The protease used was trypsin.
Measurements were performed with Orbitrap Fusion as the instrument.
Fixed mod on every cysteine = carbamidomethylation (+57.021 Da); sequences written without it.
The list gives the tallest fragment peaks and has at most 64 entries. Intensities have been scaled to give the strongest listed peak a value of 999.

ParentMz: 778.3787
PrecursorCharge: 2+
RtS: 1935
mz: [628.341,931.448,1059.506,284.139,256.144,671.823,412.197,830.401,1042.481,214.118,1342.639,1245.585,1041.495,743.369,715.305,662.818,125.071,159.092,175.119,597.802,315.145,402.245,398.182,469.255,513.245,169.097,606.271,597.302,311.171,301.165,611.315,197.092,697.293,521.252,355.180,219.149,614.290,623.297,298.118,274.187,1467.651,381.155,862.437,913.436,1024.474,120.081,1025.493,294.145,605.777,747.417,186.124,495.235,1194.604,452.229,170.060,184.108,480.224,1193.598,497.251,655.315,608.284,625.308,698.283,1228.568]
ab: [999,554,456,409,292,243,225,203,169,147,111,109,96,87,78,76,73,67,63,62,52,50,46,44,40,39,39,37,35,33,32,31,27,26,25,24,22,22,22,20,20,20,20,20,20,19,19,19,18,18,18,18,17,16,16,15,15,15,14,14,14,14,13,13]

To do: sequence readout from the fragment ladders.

Converting the precursor at m/z 778.3787 (2+) to neutral mass gives 1554.743 Da.

The y series goes from the C-terminus, and its starting value is water plus a proton (19.018):
y1 175.119: +156.101 = R
y2 274.187: +99.068 = V
y3 402.245: +128.058 = Q
y5 628.341: +226.096 = maybe E + P; order not shown
y6 743.369: +115.028 = D
y7 830.401: +87.032 = S
y8 931.448: +101.047 = T
y9 1059.506: +128.058 = Q
y10 1245.585: +186.079 = W
y11 1342.639: +97.054 = P
Intact peptide (MH+) less the final y ion: 213.11 = maybe G + R, or N + V; order not shown

We read the b series from the N-terminus, starting from a proton (1.007):
b2 214.118: +213.111 = maybe G + R, or N + V; order not shown
b3 311.171: +97.053 = P
b4 497.251: +186.080 = W
b5 625.308: +128.057 = Q

Result: (213.111 Da)PWQTSD(226.096 Da)QVR, incomplete where a mass is shown.

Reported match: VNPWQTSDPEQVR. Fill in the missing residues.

213.111 Da is VN, whose residues add up to 213.111.
226.096 Da is PE, whose residues add up to 226.095.
Calculated mass 1554.743 Da; observed 1554.743 Da.

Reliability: 0.99
Peak labels: 175.12 is y1, 274.19 is y2, 402.25 is y3, 628.34 is y5, 743.37 is y6, 830.40 is y7, 931.45 is y8, 1059.51 is y9, 1245.59 is y10, 623.30 is y10 2+, 1342.64 is y11, 671.82 is y11 2+, 214.12 is b2, 311.17 is b3, 497.25 is b4, 625.31 is b5, 611.32 is y5-NH3, 913.44 is y8-H2O, 1041.50 is y9-H2O, 1042.48 is y9-NH3, 521.25 is y9-H2O 2+, 1228.57 is y10-NH3, 614.29 is y10-H2O 2+, 662.82 is y11-H2O 2+, 197.09 is b2-NH3, 294.15 is b3-NH3, 480.22 is b4-NH3, 608.28 is b5-NH3, 186.12 is a2, 469.26 is a4, 256.14 is internal PW-CO, 284.14 is internal PW, 315.15 is internal WQ, 398.18 is internal NPW, 412.20 is internal PWQ, 513.25 is internal PWQT, 715.31 is internal PWQTSD, 159.09 is imm. W